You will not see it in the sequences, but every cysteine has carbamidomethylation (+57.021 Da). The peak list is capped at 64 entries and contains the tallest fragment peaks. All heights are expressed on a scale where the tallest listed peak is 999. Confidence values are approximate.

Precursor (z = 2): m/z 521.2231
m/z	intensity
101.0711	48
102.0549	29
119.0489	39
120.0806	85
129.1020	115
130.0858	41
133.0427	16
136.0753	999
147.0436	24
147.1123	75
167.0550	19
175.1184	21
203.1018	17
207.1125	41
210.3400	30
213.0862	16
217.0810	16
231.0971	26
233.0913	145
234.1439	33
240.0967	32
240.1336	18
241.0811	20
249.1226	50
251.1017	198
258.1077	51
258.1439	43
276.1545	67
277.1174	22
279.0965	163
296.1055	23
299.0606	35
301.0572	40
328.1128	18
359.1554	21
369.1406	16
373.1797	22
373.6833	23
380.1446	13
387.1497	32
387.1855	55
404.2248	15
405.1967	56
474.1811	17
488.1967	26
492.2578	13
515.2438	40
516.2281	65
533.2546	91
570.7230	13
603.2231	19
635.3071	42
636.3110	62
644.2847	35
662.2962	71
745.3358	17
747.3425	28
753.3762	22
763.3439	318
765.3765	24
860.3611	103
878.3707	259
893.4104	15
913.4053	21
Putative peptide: YDTEQEEK [firm, 99%]
Mass error: +1.7 ppm | Intensity explained: 76% | Cleavages seen: 7 of 7 | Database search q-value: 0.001 | Protein: Transgelin-3-like (LOC116290246, A0A6P8H9H3) | Protein positions: 22-29 | Residues whose order the peaks leave open: none
Fragment assignments: imm Q 101.0711, imm E 102.0549, y1-H2O 129.1020, y1-NH3 130.0858, imm Y 136.0753, y1 147.1123, int(TE-CO) 203.1018, int(TE-H2O) 213.0862, int(DT) 217.0810, int(TE) 231.0971, int(EQ-H2O) 240.0967, a2 251.1017, int(EQ) 258.1077, y2-H2O 258.1439, y2 276.1545, b2 279.0965, int(TEQ) 359.1554, int(EQE-H2O) 369.1406, b3 380.1446, int(EQE) 387.1497, y3-H2O 387.1855, y3 405.1967, int(DTEQ) 474.1811, int(TEQE) 488.1967, y4-H2O 515.2438, y4-NH3 516.2281, y4 533.2546, y5-H2O 644.2847, y5 662.2962, y6-H2O 745.3358, y6 763.3439, y7-H2O 860.3611, y7 878.3707

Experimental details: The analysed material came from Actinia fragacea. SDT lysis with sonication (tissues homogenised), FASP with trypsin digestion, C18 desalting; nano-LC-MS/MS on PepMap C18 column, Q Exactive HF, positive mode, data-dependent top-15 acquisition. Conditions of this sample: extract: SDT buffer protein extract, trypsin digest. The protease used was trypsin. Instrument | Q Exactive HF.